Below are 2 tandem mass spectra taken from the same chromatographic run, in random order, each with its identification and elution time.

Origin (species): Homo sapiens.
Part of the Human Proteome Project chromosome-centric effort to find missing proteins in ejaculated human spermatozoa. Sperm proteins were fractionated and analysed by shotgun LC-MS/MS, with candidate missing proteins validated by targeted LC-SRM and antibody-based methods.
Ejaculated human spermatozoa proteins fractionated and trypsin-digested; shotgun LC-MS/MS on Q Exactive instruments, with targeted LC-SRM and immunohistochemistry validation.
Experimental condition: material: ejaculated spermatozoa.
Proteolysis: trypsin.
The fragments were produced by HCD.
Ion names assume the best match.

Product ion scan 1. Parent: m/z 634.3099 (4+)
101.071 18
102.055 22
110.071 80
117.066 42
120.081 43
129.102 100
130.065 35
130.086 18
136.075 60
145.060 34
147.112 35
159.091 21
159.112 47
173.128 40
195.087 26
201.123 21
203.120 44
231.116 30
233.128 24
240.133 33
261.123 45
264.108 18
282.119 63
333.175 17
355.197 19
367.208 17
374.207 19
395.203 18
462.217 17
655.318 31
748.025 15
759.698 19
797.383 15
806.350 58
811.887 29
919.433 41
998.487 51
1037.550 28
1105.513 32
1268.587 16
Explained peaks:
- y(1) +K, 147.112
- y(3) +AD, 333.175
- y(4) +E, 462.217
- y(7) +SQE, 806.350
- y(8) +L, 919.433
- y(9) +W, 1105.513
- y(10) +Y, 1268.587
- y(13)++ +PEK, 811.887
- y(16)++ +PYL, 998.487
- y(19)+++ +SGH, 759.698
- b(2) +GS, 145.060
- y(1)-H2O, 129.102
- y(1)-NH3, 130.086
- b(3)-H2O, 240.133
- b(6)-H2O++, 261.123
- a(2), 117.066
- SI-CO internal, 173.128
- GH internal, 195.087
- SI internal, 201.123
- SGH-H2O internal, 264.108
- SGH internal, 282.119
- PEK internal, 355.197
- PYL internal, 374.207
- ISGH internal, 395.203
- immonium Q, 101.071
- immonium E, 102.055
- immonium H, 110.071
- immonium Y, 136.075
- immonium W, 159.091
Ranking:
1. GSISGHPYLPEKYWLSQEEADK - firm
RT: 55.6 min

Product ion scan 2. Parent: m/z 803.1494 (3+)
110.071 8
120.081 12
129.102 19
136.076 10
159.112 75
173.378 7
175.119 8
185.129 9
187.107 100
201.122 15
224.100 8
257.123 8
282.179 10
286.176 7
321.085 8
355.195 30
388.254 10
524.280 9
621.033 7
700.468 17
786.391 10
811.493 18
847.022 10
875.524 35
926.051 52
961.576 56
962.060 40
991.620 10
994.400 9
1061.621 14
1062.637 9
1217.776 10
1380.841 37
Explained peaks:
- y(3)++ +GIK, 159.112
- y(4) +A, 388.254
- y(7) +AIK, 700.468
- y(9) +YK, 991.620
- y(11) +LL, 1217.776
- y(12) +Y, 1380.841
- y(15)++ +GAI, 811.493
- y(16)++ +A, 847.022
- y(17)++ +G, 875.524
- y(18)++ +T, 926.051
- y(19)++ +A, 961.576
- y(21)++ +SL, 1061.621
- b(2) +SV, 187.107
- b(3) +V, 286.176
- y(1)-H2O, 129.102
- b(4)-H2O, 355.195
- LA internal, 185.129
- SL internal, 201.122
- GAGA internal, 257.123
- immonium Y, 136.076
Ranking:
1. SVVSLATGAGAIYLLYKAIKAGIK - firm
RT: 80.2 min